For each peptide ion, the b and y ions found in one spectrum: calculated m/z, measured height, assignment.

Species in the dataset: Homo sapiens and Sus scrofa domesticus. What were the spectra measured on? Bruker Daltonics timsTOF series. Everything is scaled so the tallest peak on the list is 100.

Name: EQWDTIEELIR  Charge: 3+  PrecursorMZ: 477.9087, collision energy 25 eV
- 288.203:53 = y2
- 401.287:29 = y3
- 444.188:47 = b3
- 530.330:56 = y4
- 559.215:18 = b4
- 659.372:100 = y5
- 660.262:23 = b5
- 772.456:33 = y6
- 773.346:8 = b6
- 873.504:14 = y7

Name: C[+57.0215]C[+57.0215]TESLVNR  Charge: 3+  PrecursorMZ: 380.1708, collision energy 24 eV
- 289.162:26 = y2
- 321.069:19 = b2
- 388.230:100 = y3
- 422.116:12 = b3
- 501.314:19 = y4
- 551.159:6 = b4
- 588.346:23 = y5
- 638.191:23 = b5
- 717.389:11 = y6

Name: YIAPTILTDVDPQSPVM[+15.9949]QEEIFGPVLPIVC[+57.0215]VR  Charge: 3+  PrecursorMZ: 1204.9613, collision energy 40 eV
- 274.187:74 = y2
- 277.155:43 = b2
- 428.757:100 = y7++
- 434.218:75 = y3
- 445.245:88 = b4
- 526.818:74 = y9++
- 533.286:68 = y4
- 555.329:48 = y10++
- 628.863:60 = y11++
- 659.376:64 = b6
- 685.405:68 = y12++
- 743.423:61 = y6
- 772.460:25 = b7
- 856.507:30 = y7
- 873.508:59 = b8
- 878.477:97 = y15++
- 988.535:25 = b9
- 1050.055:23 = y18++
- 1052.629:22 = y9
- 1087.603:56 = b10
- 1109.650:23 = y10
- 1202.630:52 = b11
- 1206.127:73 = y21++
- 1256.718:43 = y11
- 1369.802:52 = y12
- 1427.742:48 = b13

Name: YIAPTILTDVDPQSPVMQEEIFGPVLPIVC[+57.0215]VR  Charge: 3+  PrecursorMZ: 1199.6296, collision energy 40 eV
- 434.218:38 = y3
- 526.818:99 = y9++
- 659.376:45 = b6
- 743.423:100 = y6
- 772.460:59 = b7
- 856.507:52 = y7
- 873.508:34 = b8
- 1042.058:78 = y18++
- 1052.629:83 = y9
- 1085.574:65 = y19++
- 1087.603:72 = b10
- 1109.650:75 = y10
- 1198.129:65 = y21++
- 1202.630:50 = b11
- 1256.718:47 = y11
- 1427.742:35 = b13
- 1514.774:47 = b14

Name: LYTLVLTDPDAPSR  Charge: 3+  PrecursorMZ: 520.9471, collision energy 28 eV
- 277.155:59 = b2
- 321.664:57 = y6++
- 359.204:37 = y3
- 378.202:26 = b3
- 430.241:85 = y4
- 491.286:20 = b4
- 545.268:95 = y5
- 590.355:44 = b5
- 592.320:24 = y11++
- 642.321:100 = y6
- 757.348:26 = y7
- 858.395:37 = y8
- 919.513:55 = b8
- 971.479:74 = y9

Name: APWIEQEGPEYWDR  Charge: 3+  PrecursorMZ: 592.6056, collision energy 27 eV
- 355.176:31 = b3
- 433.196:100 = y6++
- 461.706:64 = y7++
- 468.261:39 = b4
- 476.225:40 = y3
- 597.303:41 = b5
- 639.289:28 = y4
- 725.362:36 = b6
- 768.331:34 = y5
- 854.404:31 = b7
- 865.384:44 = y6
- 911.426:42 = b8
- 922.405:38 = y7
- 1051.448:12 = y8
- 1137.521:6 = b10